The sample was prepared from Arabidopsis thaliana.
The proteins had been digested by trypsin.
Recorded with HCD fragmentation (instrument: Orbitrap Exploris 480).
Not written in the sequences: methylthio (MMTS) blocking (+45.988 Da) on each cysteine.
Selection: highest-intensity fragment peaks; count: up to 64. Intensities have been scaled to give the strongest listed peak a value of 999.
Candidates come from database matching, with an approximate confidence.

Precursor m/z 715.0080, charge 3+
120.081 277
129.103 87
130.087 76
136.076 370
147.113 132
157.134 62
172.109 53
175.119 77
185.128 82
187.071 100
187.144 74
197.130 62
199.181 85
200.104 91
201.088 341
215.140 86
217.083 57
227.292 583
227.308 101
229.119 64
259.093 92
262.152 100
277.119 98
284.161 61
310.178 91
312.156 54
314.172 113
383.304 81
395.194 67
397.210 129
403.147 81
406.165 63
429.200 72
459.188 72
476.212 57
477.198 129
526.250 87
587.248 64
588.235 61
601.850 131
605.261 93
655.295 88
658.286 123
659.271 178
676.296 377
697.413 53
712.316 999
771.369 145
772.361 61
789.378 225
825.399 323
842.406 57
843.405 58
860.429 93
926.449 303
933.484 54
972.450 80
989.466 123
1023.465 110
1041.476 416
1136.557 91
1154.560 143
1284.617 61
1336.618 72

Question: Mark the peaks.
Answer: y1 147.113; y2 310.178; y3 397.210; y4 526.250; y5 655.295; y6 712.316; y7 825.399; y8 926.449; y9 1041.476; y10 1154.560; y17^2 972.450; b2 200.104; b4 476.212; b5 605.261; b6 676.296; b7 789.378; b9 989.466; y1-H2O 129.103; y1-NH3 130.087; y9-H2O 1023.465; y10-H2O 1136.557; y12-H2O 1336.618; b4-NH3 459.188; b5-H2O 587.248; b5-NH3 588.235; b6-H2O 658.286; b6-NH3 659.271; b7-H2O 771.369; b7-NH3 772.361; b8-H2O 842.406; a2 172.109; int(AI-CO) 157.134; int(AI) 185.128; int(GE) 187.071; int(TL-CO) 187.144; int(TL-H2O) 197.130; int(EA) 201.088; int(TL) 215.140; int(DT) 217.083; int(LD) 229.119; int(EE) 259.093; int(FE) 277.119; int(EAI) 314.172; int(GEES) 403.147; int(FEE) 406.165; int(AELD) 429.200; int(AFEE) 477.198; immonium F 120.081; immonium Y 136.076; b8-H2O M+1 843.405

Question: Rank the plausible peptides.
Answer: QAFEEAIAELDTLGEESYK
Confidence: 99%
Runners-up: none found